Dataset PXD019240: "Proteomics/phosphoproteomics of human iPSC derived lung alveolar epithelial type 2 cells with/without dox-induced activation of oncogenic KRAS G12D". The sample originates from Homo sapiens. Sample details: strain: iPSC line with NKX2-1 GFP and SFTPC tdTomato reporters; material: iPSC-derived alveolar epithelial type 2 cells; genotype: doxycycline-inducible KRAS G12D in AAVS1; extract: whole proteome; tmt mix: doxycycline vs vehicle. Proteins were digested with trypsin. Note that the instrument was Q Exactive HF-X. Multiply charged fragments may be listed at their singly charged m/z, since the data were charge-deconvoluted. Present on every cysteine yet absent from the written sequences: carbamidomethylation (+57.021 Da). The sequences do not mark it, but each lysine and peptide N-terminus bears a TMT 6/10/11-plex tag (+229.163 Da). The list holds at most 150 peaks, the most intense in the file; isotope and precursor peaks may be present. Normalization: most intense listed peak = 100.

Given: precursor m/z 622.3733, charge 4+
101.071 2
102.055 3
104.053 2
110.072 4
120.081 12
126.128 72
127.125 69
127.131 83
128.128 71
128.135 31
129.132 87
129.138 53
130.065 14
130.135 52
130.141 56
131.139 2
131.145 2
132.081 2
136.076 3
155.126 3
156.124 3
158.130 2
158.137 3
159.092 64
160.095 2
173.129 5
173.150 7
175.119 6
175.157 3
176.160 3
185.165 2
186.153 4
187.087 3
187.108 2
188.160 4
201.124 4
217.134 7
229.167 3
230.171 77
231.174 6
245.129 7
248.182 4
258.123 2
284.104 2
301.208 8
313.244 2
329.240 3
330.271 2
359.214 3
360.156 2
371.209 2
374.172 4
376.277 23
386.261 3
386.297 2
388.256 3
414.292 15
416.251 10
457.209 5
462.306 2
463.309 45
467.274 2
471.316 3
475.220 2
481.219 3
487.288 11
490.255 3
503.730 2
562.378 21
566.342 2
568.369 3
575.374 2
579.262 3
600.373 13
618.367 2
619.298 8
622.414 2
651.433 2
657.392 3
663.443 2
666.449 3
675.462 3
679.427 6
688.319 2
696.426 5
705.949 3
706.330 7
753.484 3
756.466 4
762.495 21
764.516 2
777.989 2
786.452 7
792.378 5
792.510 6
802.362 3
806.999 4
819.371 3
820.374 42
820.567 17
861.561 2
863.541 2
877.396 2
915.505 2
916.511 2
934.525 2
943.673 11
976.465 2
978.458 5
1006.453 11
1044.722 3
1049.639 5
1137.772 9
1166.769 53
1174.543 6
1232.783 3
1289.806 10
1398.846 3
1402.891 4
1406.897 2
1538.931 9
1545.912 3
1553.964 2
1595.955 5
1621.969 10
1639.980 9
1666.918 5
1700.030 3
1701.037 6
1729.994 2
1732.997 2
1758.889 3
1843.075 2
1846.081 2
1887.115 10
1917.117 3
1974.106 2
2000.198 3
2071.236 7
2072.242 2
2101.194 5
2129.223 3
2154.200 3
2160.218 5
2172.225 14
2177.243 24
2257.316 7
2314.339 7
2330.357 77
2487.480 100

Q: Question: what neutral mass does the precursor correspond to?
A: Mass (neutral) 2485.464 Da, computed as (m/z − 1.00728) × 4.

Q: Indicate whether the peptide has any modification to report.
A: The answer is no.

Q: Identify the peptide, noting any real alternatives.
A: WALWFFKNDKSK, probability 0.99

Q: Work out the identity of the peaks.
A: Imm-F (120.08), reporter (126.13), reporter (127.13), reporter (127.13), reporter (128.13), reporter (128.14), reporter (129.13), reporter (129.14), reporter (130.14), reporter (130.14), reporter (131.14), reporter (131.15), Imm-W (159.09), Imm-W iso1 (160.10), intact tag (230.17), intact tag iso1 (231.17), internal-ALW (371.21), y1 (376.28), a1 (388.26), b1 (416.25), y2 (463.31), b2 (487.29), b3 (600.37), b4 (786.45), y3 (820.57), b5-18 (915.51), b5-18 iso1 (916.51), y5 (1049.64), y6 (1406.90), y7 (1553.96), b9 (1666.92), y8 (1701.04), y9 (1887.12), y10 (2000.20), y11 (2071.24), y11 iso1 (2072.24)